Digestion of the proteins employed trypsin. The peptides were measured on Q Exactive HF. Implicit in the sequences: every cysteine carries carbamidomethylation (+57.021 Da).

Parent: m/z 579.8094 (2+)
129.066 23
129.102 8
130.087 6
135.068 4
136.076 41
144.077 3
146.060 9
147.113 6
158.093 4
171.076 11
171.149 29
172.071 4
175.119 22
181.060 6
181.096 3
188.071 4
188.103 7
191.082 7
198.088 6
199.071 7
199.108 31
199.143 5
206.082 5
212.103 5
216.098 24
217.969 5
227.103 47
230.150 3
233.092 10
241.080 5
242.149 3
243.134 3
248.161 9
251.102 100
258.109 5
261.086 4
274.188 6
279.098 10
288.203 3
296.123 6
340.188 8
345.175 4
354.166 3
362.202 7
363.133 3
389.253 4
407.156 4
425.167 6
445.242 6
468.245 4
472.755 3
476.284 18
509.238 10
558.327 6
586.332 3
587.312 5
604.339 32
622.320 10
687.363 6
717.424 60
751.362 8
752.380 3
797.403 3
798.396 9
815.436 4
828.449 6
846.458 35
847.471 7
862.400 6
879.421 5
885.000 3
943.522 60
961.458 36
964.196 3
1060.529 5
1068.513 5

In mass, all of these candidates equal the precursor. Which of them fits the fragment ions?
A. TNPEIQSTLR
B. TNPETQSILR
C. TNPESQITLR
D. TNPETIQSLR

It's A: TNPEIQSTLR.

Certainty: 99%
Fragment annotation:
158.093	y1-NH3
175.119	y1
188.103	a2
198.088	b2-H2O
199.071	b2-NH3
216.098	b2
288.203	y2
296.123	b3-NH3
340.188	internal PEI
389.253	y3
425.167	b4-NH3
468.245	internal PEIQ
476.284	y4
586.332	y5-H2O
587.312	y5-NH3
604.339	y5
717.424	y6
828.449	y7-H2O
846.458	y7
943.522	y8
Likely also present: DYQELM[+15.9949]NTK (2+, m/z 579.26): y1 147.113, y2 248.161, b2 279.098, y3 362.202, b3 407.156, y4 509.238, y5 622.320, y6 751.362, y7 879.421